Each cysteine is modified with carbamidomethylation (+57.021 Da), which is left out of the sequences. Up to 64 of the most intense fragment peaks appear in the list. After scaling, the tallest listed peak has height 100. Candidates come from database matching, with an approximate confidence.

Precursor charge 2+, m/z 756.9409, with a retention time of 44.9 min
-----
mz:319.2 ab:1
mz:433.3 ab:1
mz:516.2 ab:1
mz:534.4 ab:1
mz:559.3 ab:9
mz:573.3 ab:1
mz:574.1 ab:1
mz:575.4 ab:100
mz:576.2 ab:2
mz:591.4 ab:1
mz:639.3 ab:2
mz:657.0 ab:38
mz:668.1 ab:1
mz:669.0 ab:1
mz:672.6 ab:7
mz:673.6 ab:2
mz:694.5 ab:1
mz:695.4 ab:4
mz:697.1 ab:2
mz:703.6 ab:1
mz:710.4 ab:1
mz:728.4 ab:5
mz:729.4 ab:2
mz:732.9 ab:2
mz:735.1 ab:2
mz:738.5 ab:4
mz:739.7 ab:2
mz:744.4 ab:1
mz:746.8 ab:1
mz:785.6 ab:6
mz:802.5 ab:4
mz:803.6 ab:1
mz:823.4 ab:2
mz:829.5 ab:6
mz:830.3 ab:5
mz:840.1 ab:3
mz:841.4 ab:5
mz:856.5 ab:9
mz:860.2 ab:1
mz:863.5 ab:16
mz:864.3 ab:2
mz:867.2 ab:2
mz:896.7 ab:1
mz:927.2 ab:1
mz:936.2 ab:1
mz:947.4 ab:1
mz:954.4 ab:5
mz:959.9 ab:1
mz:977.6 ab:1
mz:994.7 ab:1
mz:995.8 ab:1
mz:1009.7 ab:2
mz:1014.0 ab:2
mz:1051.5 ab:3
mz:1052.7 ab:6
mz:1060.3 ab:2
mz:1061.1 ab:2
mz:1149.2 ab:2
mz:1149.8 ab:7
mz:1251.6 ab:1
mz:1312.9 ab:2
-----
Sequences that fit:
- SIYPPVAILPSLSR, very strong
Modified residues: none
Explained intensity: 67%
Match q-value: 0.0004
From protein: V-type ATP synthase beta chain (ntpB, A0A1F2PL40)
Position in protein: 339-352
Species: Acetobacterium wieringae
Neutral mass: 1511.867 Da
Order taken from the database: S1-I2, P5-V6, S11-R14
Ion assignments: 559.3 [y5], 672.6 [y6], 785.6 [y7], 856.5 [y8], 1052.7 [y10], 1149.8 [y11], 575.4 [y11 2+], 657.0 [y12 2+], 728.4 [b7], 841.4 [b8], 954.4 [b9], 1051.5 [b10], 673.6 [y6 isotope], 729.4 [b7 isotope]

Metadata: Species listed for the study: Acetobacterium wieringae and Anaerotignum neopropionicum DSM 3847. The study asks how a synthetic co-culture of the carboxydotrophic acetogen Acetobacterium wieringae strain JM and the propionigenic Anaerotignum neopropionicum converts carbon monoxide into propionate. Co-cultures grown on CO with acetate were sampled for proteomics at the acetogenic phase (day 4) and at later propionigenic phases (days 11 and 15); gel lanes were cut into slices and measured separately. Experimental condition: strain: Acetobacterium wieringae strain JM + Anaerotignum neopropionicum DSM 3847; material: cell pellet; treatment: carbon monoxide with 20 mM acetate; medium: basal medium with 1 mM formate, 0.1 g/L yeast extract, 20 mM acetate, CO/N2/CO2 (50:30:20) headspace; time: day 15; extract: SDS lysate, in-gel trypsin digest; fraction: gel slice 2. Enzymatic digestion was performed using trypsin. Acquisition details: instrument LTQ Orbitrap, fragmentation CID. The fragment scans are low resolution (about ±0.5 m/z).